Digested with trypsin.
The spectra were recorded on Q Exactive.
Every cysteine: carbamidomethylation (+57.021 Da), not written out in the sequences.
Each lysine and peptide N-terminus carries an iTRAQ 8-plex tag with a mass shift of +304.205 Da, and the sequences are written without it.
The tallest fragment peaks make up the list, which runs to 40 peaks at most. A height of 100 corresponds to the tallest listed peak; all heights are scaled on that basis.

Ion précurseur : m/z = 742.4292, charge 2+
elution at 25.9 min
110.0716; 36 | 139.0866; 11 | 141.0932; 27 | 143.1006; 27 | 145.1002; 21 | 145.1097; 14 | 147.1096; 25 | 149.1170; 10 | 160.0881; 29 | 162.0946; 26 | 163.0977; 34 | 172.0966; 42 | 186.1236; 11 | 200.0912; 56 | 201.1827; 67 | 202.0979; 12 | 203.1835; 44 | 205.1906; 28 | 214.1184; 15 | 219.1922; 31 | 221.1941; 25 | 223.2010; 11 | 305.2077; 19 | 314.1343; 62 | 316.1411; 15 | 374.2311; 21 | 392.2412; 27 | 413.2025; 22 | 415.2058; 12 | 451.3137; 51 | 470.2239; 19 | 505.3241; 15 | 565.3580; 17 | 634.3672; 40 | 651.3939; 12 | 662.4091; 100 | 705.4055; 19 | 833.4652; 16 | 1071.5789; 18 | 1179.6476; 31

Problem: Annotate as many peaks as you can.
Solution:
- y1 +K, 451.3137
- y3 +AE, 651.3939
- b1 +S, 392.2412
- b2 +L, 505.3241
- b3 +E, 634.3672
- b4 +A, 705.4055
- b5 +Q, 833.4652

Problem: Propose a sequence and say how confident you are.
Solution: SLEAQAEK (prob. 0.99)

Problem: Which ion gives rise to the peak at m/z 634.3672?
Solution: The peak at m/z 634.3672 is b3: the first 3 residues (SLE), charge 1+.

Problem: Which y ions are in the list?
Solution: y1 and y3.

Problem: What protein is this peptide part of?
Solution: Tropomyosin alpha-3 chain (TPM3, P06753), residues 207 to 214 (other genes whose proteins hold it: 1).